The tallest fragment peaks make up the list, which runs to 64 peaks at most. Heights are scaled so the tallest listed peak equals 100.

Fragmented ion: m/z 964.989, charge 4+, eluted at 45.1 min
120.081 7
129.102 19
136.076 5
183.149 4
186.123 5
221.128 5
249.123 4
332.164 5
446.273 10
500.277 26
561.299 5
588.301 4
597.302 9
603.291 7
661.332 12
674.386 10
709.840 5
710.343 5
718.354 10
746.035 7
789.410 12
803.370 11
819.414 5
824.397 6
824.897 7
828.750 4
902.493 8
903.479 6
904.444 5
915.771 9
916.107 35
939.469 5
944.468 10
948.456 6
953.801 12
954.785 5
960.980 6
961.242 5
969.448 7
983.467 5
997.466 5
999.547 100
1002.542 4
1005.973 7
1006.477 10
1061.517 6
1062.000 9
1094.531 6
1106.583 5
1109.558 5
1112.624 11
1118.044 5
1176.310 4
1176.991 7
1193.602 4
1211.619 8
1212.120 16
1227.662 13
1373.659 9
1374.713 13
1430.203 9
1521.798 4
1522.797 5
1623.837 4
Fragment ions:
immonium F: 120.081
immonium Y: 136.076
internal GK: 186.123
internal TF-CO: 221.128
internal TF: 249.123
y4: 446.273
y9 2+: 500.277
y5: 561.299
b10-H2O 2+: 588.301
b10 2+: 597.302
b5: 603.291
b11 2+: 661.332
y6: 674.386
b12-NH3 2+: 709.840
b12-NH3 2+ isotope: 710.343
b12 2+: 718.354
y7: 789.410
b7: 803.370
b14 2+: 824.397
b14 2+ isotope: 824.897
y8: 902.493
b24 3+: 915.771
b18 2+: 997.466
y9: 999.547
b19 2+: 1061.517
b9: 1094.531
y10: 1112.624
b20 2+: 1118.044
b10: 1193.602
y22 2+: 1211.619
y22 2+ isotope: 1212.120
y11: 1227.662
y12: 1374.713
y13: 1521.798
y13 isotope: 1522.797
Best hit: VMRTDAEYKVQNPDGTMGKITFFDIPLDLDSIAR
Reliability: confident
Modifications: none
Elemental formula: C170H270N44O54S2
Calculated mass: 3855.9175 Da
Share of listed intensity explained: 63%
Bond coverage: 20 of 33
From protein: NADH dehydrogenase (Quinone) (Amuc_1612, B2ULY8)
Location: 305-338
Protein's organism: Akkermansia muciniphila

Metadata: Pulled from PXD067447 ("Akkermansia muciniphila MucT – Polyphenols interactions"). This one is from Akkermansia muciniphila ATCC BAA-835. Experimental condition: strain: MucT (ATCC BAA-835); material: cells; medium: basal medium; treatment: vehicle control; time: 12 h. The digestion used trypsin. MS instrument: Orbitrap Exploris 480 | fragmentation: HCD.